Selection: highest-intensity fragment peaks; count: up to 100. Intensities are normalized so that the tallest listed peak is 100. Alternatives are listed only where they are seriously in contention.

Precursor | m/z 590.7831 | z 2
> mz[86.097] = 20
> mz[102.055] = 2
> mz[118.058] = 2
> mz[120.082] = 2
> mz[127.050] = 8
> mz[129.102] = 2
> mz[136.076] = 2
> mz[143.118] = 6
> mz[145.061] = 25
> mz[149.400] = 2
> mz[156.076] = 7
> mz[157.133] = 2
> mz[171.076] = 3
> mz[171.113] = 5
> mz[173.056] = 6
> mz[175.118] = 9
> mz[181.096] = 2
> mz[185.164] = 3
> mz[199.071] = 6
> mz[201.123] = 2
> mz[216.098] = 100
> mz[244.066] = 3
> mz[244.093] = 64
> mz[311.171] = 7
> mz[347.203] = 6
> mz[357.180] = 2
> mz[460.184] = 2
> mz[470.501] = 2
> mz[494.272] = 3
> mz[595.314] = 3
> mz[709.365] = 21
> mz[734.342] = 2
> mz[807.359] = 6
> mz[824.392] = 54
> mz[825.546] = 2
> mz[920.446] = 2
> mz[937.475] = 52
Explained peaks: y1+ +R (175.12); y3+ +AT (347.20); y4+ +F (494.27); y5+ +T (595.31); y6+ +N (709.37); y7+ +D (824.39); y8+ +I (937.48); b1+ +(cam)-D (173.06); b2+ +A (244.09); b3+ +I (357.18); y7-NH3+ (807.36); y8-NH3+ (920.45); a1+ (145.06); a2+ (216.10); L/I immonium (86.10); F immonium (120.08)
Putative peptide: (cam)-DAIDNTFATR (confidence 0.80); D(cam)AIDNTFATR (confidence 0.10)
Too few site-determining ions to place the modification firmly.

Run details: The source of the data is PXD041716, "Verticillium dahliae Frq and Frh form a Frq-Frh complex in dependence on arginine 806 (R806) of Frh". The sample originates from Verticillium dahliae JR2. The sample: strain: JR2; material: mycelium; medium: simulated xylem medium; time: 2 days; extract: GFP pull-down eluate. Proteolytic enzyme: trypsin. Run on Q Exactive HF. Peaks come from MaxQuant's processed lists, in which most multiply charged fragments are given as 1+.